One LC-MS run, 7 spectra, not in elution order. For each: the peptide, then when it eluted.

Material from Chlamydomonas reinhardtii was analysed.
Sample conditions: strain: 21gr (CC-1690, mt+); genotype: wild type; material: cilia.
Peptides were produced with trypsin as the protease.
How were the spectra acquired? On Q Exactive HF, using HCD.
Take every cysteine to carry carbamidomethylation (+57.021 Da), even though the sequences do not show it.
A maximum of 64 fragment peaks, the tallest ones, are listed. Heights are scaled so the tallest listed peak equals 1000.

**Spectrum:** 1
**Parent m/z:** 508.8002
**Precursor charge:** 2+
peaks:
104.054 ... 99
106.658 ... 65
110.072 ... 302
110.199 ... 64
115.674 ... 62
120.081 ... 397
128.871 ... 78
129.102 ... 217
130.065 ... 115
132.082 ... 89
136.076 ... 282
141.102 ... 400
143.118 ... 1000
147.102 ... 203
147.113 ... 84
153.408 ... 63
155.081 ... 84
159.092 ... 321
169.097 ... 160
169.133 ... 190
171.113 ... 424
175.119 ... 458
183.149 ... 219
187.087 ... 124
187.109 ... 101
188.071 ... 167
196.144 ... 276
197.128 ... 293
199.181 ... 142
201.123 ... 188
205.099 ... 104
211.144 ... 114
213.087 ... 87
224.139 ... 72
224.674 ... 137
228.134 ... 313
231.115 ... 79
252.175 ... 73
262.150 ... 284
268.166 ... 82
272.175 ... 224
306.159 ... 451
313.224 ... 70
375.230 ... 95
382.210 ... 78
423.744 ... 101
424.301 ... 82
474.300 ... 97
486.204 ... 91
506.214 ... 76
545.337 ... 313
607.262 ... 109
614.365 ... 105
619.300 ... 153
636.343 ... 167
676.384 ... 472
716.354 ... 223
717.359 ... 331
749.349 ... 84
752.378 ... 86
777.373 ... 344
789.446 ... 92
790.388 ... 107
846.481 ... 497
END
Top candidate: AVGLMAVTVR [99%]
Peak labels:
ion	m/z
y1+	175.119
y3+	375.230
y4+	474.300
y5+	545.337
y6+	676.384
y7+	789.446
y8+	846.481
y8++	423.744
b2+	171.113
b3+	228.134
a2+	143.118
imm. M	104.054
tR = 82.9 min

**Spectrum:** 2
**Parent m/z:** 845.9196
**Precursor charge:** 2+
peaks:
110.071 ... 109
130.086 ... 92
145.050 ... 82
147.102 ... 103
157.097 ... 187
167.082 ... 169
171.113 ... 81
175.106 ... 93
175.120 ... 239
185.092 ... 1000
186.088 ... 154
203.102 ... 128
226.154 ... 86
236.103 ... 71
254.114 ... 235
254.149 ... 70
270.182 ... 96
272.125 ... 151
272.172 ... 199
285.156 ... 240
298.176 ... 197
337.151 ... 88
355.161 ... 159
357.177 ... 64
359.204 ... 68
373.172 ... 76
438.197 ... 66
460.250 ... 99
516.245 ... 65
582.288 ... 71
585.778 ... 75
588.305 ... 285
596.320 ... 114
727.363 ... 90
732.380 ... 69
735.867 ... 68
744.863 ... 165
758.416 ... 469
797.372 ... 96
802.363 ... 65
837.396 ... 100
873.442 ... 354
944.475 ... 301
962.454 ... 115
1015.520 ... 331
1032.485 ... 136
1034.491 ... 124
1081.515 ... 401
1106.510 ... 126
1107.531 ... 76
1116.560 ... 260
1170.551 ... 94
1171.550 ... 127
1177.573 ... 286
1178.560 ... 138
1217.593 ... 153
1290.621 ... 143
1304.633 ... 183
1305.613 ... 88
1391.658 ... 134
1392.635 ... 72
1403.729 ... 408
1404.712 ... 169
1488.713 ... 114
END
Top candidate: TTPSSTTAADGLGATSPR [99%]
Peak labels:
ion	m/z
y1+	175.120
y2+	272.172
y3+	359.204
y4+	460.250
y6+	588.305
y8+	758.416
y9+	873.442
y10+	944.475
y11+	1015.520
y12+	1116.560
y13+	1217.593
y14+	1304.633
y15+	1391.658
y16+	1488.713
y16++	744.863
b2+	203.102
y16-H2O++	735.867
b2-H2O+	185.092
a2+	175.106
precursor-NH3++	837.396
int(GL)	171.113
int(PSS-H2O)	254.114
int(PSS)	272.125
int(ADGL)	357.177
int(TPSS)	373.172
tR = 33.6 min

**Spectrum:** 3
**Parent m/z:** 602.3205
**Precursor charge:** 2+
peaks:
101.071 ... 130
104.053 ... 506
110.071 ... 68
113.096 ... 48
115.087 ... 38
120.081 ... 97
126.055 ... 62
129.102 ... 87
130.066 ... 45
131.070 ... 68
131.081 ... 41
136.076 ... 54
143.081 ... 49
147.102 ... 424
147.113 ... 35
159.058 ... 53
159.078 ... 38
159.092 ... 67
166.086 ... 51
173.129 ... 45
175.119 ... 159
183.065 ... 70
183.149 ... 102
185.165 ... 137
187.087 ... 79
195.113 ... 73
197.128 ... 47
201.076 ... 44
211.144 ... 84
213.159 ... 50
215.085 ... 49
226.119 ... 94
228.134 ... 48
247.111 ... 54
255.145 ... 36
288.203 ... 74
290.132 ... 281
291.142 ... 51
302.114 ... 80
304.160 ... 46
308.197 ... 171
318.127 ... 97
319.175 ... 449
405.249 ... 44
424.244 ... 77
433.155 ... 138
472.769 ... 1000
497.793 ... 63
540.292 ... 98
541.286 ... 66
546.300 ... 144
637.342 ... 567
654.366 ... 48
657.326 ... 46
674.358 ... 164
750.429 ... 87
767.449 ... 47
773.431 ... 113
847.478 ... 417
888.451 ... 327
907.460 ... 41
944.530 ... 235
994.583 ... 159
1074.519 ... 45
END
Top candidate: GAMPPLPPGGGPR [99%]
Peak labels:
ion	m/z
y1+	175.119
y6+	540.292
y7+	637.342
y7++	319.175
y8+	750.429
y9+	847.478
y9++	424.244
y10+	944.530
y10++	472.769
y2-NH3+	255.145
a2+	101.071
int(PL-CO)	183.149
int(PP)	195.113
int(PL)	211.144
int(PPL)	308.197
int(PPLP)	405.249
imm. M	104.053
Probably co-isolated: MWDVQSGNLR, 2+, precursor 603.29. Ions: y2+ 288.203, b2+ 318.127, b3+ 433.155, y5+ 546.300, y6+ 674.358, y7+ 773.431, y8+ 888.451
tR = 63.0 min

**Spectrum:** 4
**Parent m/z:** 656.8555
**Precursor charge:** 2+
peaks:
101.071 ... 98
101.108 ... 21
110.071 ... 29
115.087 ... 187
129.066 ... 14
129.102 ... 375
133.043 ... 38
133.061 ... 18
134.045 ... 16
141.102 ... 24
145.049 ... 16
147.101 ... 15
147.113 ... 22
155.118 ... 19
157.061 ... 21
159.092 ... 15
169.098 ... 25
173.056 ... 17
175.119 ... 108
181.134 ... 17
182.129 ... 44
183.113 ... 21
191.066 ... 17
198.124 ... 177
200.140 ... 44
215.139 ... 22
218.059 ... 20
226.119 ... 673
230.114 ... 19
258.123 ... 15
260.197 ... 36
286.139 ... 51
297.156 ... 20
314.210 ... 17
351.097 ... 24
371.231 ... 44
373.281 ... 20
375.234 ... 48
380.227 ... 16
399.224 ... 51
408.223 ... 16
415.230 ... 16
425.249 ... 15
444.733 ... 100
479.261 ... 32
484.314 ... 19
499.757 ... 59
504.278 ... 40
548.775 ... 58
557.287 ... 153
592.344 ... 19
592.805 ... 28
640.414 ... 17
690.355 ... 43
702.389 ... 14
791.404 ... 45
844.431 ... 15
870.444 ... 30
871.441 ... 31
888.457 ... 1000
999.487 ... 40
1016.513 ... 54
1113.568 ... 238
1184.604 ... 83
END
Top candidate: KAPQPTWETVR [99%]
Peak labels:
ion	m/z
y1+	175.119
y3+	375.234
y4+	504.278
y5+	690.355
y6+	791.404
y7+	888.457
y7++	444.733
y8+	1016.513
y9+	1113.568
y9++	557.287
y10+	1184.604
y10++	592.805
b2+	200.140
b4+	425.249
y7-H2O+	870.444
y8-NH3+	999.487
y8-H2O++	499.757
y9-NH3++	548.775
b2-H2O+	182.129
b2-NH3+	183.113
b4-NH3+	408.223
a1+	101.108
int(AP-CO)	141.102
int(AP)	169.098
int(PQ-CO)	198.124
int(PQ)	226.119
int(APQ)	297.156
imm. Q	101.071
imm. W	159.092
y7-H2O+ 13C	871.441
tR = 26.9 min

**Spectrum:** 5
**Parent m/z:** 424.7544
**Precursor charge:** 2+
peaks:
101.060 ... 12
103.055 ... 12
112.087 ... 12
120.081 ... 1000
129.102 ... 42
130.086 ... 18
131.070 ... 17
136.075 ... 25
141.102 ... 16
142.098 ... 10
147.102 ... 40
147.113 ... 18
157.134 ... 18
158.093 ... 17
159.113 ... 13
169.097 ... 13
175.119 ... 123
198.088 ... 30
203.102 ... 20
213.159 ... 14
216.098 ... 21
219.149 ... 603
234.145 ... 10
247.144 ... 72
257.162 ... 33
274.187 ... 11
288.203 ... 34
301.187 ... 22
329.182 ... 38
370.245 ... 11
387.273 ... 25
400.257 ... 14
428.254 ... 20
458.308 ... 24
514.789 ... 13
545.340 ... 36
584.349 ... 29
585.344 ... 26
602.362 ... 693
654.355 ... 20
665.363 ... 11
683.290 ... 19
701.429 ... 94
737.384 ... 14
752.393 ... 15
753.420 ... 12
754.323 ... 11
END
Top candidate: FVGSALVR [99%]
Peak labels:
ion	m/z
y1+	175.119
y2+	274.187
y3+	387.273
y4+	458.308
y5+	545.340
y6+	602.362
y7+	701.429
b2+	247.144
y1-NH3+	158.093
y2-NH3+	257.162
y3-NH3+	370.245
y6-H2O+	584.349
a2+	219.149
int(GSA-H2O)	198.088
int(LV)	213.159
int(GSA)	216.098
int(GSAL)	329.182
imm. R-NH3	112.087
imm. F	120.081
tR = 45.3 min

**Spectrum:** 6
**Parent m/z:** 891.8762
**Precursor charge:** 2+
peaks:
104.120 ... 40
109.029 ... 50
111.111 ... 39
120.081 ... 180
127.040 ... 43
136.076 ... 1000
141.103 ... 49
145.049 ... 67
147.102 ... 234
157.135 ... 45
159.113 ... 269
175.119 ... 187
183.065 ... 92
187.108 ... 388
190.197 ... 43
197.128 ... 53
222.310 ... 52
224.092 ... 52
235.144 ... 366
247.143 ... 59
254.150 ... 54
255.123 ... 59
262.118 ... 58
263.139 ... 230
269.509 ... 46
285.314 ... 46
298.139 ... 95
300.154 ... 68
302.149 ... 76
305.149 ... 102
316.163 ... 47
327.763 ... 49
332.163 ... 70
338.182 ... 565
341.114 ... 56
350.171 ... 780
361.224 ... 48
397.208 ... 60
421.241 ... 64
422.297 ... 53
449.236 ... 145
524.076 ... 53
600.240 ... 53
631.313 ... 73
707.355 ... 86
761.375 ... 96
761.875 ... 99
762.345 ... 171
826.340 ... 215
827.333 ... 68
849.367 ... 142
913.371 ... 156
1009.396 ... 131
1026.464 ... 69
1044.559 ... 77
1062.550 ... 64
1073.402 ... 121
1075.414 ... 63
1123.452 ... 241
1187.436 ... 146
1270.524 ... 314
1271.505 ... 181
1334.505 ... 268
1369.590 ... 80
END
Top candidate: SVYVFNCSPEM(ox)DYR [99%]
Peak labels:
ion	m/z
y1+	175.119
y2+	338.182
y4+	600.240
y6+	826.340
y7+	913.371
y8+	1073.402
y9+	1187.436
y10+	1334.505
b2+	187.108
b3+	350.171
b4+	449.236
y6-CH4SO+	762.345
y7-CH4SO+	849.367
y8-CH4SO+	1009.396
y9-CH4SO+	1123.452
y11-CH4SO+	1369.590
b3-H2O+	332.163
a2+	159.113
a4+	421.241
int(VY-CO)	235.144
int(VF)	247.143
int(FN)	262.118
int(VY)	263.139
imm. F	120.081
imm. Y	136.076
tR = 90.2 min

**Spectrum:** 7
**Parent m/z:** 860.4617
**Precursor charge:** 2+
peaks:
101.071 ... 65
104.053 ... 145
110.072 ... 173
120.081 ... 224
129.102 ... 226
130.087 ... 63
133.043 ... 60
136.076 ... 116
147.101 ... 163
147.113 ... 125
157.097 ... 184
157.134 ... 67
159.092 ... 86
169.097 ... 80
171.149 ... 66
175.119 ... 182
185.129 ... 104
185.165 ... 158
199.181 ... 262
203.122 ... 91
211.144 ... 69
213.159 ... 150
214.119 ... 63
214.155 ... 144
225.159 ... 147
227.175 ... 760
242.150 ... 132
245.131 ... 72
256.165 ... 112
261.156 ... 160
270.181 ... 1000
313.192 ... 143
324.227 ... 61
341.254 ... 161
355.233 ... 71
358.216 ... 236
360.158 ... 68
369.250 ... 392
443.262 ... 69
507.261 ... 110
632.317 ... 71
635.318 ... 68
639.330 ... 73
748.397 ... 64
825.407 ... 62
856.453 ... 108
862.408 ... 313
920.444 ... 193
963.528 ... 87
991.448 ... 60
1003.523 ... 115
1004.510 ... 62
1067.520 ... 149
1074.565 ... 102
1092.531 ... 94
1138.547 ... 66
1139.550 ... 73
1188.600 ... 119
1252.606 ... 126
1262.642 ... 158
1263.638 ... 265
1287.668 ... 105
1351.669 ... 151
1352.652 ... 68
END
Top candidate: GVLVVNAFGDIQM(ox)VNK [99%]
Peak labels:
ion	m/z
y1+	147.113
y2+	261.156
y4+	507.261
y5+	635.318
y6+	748.397
y8+	920.444
y9+	1067.520
y10+	1138.547
y11+	1252.606
y12+	1351.669
b2+	157.097
b3+	270.181
b4+	369.250
y1-NH3+	130.087
y4-CH4SO+	443.262
y8-CH4SO+	856.453
y9-CH4SO+	1003.523
y10-CH4SO+	1074.565
y11-CH4SO+	1188.600
y12-CH4SO+	1287.668
a2+	129.102
a4+	341.254
imm. Q	101.071
imm. M	104.053
imm. F	120.081
y10+ 13C	1139.550
tR = 113.6 min